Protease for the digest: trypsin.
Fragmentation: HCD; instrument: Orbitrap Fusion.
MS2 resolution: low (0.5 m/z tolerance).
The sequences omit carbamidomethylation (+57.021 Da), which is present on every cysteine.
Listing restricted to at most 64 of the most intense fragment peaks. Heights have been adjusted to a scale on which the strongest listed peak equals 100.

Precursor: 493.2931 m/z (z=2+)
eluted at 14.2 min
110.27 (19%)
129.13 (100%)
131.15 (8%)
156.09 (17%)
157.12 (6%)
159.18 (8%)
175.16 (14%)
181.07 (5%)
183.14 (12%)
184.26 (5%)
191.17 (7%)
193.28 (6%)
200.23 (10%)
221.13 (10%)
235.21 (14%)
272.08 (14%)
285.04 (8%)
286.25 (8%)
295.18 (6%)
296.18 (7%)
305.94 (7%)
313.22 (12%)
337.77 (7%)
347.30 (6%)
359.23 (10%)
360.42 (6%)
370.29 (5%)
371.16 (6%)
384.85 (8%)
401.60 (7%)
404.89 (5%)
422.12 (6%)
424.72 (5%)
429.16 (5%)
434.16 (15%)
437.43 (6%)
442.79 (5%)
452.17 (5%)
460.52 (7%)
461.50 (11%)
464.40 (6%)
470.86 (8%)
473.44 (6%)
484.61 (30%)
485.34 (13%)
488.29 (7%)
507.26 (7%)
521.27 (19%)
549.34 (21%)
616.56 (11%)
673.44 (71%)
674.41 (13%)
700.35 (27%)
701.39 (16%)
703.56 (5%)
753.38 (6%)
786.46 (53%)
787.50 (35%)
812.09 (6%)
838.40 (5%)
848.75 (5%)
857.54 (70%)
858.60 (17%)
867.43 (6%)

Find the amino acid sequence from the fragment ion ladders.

Precursor at m/z 493.2931 and 2+, hence neutral mass 984.572 Da.

The y ions, taken from the C-terminus, build up from water plus a proton (19.018):
y1 175.16: +156.14 = R
y3 359.23: +184.07 = maybe A + L/I, or P + S; order not shown
y4 488.29: +129.06 = E
y6 673.44: +185.15 = maybe A + N, or G + K/Q; order not shown
y7 786.46: +113.02 = L/I
y8 857.54: +71.08 = A
What remains between the final y ion and the whole peptide (MH+)? 128.04 = K/Q

Stepping through the b ions from the N-terminus, beginning from a proton (1.007):
b2 200.23: +199.22 = maybe A + K/Q; order not shown
b3 313.22: +112.99 = L/I
b4 370.29: +57.07 = G

The complement of y 488.29 lies 128.01 from b 370.29: K/Q

Sequence with mass gaps: (K/Q)ALG(K/Q)E{184.07}R. Each L may be isoleucine.

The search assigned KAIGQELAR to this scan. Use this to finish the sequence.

184.07 Da is LA, whose residues add up to 184.121.
Whole peptide: calculated 984.572 Da, measured 984.572.

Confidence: almost certain
Ion assignments:
175.16 → y1
359.23 → y3
488.29 → y4
673.44 → y6
786.46 → y7
857.54 → y8
200.23 → b2
313.22 → b3
370.29 → b4
183.14 → b2-NH3
295.18 → b3-H2O
296.18 → b3-NH3
484.61 → p-H2O^2+
674.41 → y6 13C
787.50 → y7 13C
858.60 → y8 13C